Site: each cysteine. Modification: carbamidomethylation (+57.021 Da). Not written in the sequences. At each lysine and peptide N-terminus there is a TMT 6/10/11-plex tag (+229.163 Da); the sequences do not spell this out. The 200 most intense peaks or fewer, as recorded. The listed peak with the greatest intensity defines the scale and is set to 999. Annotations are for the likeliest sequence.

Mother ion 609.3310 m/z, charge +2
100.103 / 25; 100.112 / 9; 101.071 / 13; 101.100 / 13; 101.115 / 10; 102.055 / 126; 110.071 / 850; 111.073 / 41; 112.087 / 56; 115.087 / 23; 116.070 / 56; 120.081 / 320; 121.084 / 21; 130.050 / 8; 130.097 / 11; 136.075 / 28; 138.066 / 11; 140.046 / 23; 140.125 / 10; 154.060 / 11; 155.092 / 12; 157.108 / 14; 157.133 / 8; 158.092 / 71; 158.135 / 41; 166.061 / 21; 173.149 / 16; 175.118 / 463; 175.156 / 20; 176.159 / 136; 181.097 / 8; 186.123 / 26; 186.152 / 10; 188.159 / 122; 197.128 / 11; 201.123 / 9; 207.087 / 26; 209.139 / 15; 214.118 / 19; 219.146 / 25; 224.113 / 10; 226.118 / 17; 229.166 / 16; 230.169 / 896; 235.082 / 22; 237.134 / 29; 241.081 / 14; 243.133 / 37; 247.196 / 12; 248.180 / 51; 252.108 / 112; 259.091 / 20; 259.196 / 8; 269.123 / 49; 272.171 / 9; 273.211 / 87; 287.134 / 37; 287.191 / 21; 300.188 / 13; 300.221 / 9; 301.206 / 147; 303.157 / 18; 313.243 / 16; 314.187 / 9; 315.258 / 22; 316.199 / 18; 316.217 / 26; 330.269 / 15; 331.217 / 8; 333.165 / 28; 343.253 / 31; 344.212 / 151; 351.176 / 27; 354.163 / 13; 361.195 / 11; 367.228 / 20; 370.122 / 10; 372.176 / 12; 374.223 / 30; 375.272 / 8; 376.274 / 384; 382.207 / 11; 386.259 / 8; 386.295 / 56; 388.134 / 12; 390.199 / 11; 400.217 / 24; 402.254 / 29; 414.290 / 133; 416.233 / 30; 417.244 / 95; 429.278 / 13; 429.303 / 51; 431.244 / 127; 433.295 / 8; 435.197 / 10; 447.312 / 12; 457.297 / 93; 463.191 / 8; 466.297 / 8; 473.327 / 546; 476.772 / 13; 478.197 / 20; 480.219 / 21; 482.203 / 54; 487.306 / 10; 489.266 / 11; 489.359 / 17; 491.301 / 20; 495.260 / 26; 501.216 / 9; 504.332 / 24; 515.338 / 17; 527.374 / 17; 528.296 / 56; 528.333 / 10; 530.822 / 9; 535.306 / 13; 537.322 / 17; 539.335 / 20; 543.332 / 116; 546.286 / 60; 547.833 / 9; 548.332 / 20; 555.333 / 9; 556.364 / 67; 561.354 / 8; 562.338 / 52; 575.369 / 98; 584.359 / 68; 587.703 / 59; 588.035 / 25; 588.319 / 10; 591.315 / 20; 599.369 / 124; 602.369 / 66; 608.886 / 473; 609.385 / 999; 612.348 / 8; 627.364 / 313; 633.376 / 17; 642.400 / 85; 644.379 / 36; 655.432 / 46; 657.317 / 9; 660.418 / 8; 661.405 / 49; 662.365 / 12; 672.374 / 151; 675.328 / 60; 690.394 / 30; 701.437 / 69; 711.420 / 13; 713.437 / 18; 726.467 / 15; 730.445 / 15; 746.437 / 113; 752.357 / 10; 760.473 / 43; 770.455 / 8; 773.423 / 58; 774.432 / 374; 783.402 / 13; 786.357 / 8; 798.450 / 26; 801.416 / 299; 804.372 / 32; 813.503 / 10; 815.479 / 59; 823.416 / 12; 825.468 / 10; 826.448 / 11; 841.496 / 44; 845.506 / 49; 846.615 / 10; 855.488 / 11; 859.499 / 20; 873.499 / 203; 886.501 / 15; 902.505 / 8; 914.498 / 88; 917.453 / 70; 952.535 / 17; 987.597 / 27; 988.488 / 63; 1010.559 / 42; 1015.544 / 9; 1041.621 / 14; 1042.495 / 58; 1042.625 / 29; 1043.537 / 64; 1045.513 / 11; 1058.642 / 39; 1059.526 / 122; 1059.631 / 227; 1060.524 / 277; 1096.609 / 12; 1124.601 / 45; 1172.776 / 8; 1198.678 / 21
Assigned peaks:
* 102.055 = immonium E
* 112.087 = immonium R-NH3
* 157.108 = y1-H2O+
* 158.092 = y1-NH3+
* 175.118 = y1+
* 230.169 = cleaved tag
* 273.211 = a1+
* 287.134 = y2-NH3+
* 301.206 = b1+
* 354.163 = internal LEE-H2O
* 370.122 = internal EEE-H2O
* 372.176 = internal LEE
* 386.295 = a2+
* 388.134 = internal EEE
* 400.217 = y3-NH3+
* 414.290 = b2+
* 417.244 = y3+
* 501.216 = internal LEEE
* 515.338 = a3+
* 543.332 = b3+
* 546.286 = y4+
* 644.379 = a4+
* 657.317 = y5-H2O+
* 672.374 = b4+
* 675.328 = y5+
* 773.423 = a5+
* 783.402 = b5-H2O+
* 786.357 = y6-H2O+
* 801.416 = b5+
* 804.372 = y6+
* 886.501 = a6+
* 914.498 = b6+
* 917.453 = y7+
* 1015.544 = a7+
* 1043.537 = b7+
ID: ALEEELER
Confidence: very strong, 99%
Modified residues: only the fixed ones
Formula: C49[13C]4H89N12[15N]O19
Theoretical neutral mass: 1216.6502 Da
Backbone bonds with an ion: 7 of 7
From protein: AAA+ ATPase domain-containing protein (NEMVEDRAFT_v1g245829, A7SK91)
Protein positions: 3117-3124
Organism: Nematostella vectensis
Precursor neutral mass: 1216.647 Da
Residues the ladder does not order: none

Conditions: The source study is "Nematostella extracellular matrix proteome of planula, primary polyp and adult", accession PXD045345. The sample originates from Nematostella vectensis. Recorded for this sample: material: decellularized mesoglea (extracellular matrix). Digest: trypsin. MS instrument: Q Exactive.